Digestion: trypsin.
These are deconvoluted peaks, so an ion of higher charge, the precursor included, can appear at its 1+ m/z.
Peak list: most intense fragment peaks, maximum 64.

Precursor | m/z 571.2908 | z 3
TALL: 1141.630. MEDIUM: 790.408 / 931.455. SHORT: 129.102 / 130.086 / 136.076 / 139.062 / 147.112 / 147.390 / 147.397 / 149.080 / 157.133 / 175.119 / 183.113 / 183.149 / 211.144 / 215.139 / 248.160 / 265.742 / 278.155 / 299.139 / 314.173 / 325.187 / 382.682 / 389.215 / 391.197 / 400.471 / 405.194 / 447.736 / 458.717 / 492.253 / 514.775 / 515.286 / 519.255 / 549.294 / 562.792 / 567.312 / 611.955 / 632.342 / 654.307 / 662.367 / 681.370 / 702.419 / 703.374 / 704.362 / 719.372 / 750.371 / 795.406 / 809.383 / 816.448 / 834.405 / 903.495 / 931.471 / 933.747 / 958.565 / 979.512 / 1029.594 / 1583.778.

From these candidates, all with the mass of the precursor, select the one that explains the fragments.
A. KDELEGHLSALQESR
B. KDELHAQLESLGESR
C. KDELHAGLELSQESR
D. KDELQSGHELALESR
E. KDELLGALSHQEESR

A
The counts of b and y ions that match are 11 for A, 3 for B, 5 for C, 3 for D and 3 for E.

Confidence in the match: very high
Interpreted peaks: 790.408 (y7) | 903.495 (y8) | 1583.778 (y14) | 391.197 (y3) | 405.194 (b7^2) | 703.374 (y6) | 519.255 (y4) | 175.119 (y1) | 809.383 (b7) | 632.342 (y5) | 549.294 (y10^2) | 654.307 (b6-18)